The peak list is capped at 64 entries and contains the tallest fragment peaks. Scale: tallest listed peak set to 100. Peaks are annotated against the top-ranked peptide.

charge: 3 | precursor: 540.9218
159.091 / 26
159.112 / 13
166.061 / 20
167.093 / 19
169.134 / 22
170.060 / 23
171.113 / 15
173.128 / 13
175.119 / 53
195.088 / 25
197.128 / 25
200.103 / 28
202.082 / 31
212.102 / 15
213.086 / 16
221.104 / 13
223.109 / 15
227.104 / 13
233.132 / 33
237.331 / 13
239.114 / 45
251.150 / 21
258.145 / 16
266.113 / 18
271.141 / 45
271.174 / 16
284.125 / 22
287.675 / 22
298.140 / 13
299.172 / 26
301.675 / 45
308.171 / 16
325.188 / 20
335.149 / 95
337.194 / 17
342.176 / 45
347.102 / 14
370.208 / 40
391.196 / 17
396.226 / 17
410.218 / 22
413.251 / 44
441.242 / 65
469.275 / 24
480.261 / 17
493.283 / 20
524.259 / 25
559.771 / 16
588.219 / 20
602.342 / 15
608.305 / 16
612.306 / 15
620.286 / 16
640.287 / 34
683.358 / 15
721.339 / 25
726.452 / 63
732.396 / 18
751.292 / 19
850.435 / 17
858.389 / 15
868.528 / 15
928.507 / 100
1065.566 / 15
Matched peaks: {"b(5)": 640.29, "y(4)": 493.28, "y(7)": 850.44, "b(4)": 480.26, "y(5)": 608.31, "y(2)-17": 258.15, "b(2)": 308.17, "b(1)": 171.11}
Peptide: (+57.02)-IHATC(+57.02)MELDAFQK
Match probability: 0.20
Lower-ranked matches: IH(+57.02)ATC(+57.02)MELDAFQK 0.15
Measured neutral mass: 1619.744 Da

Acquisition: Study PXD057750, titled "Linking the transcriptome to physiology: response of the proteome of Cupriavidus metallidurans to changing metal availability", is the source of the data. The sample was obtained from Cupriavidus metallidurans CH34. Sample conditions: medium: Tris-buffered mineral salt medium with sodium gluconate. Cleavage enzyme: trypsin. Precursors were fragmented using HCD; instrument: Orbitrap Exploris 480.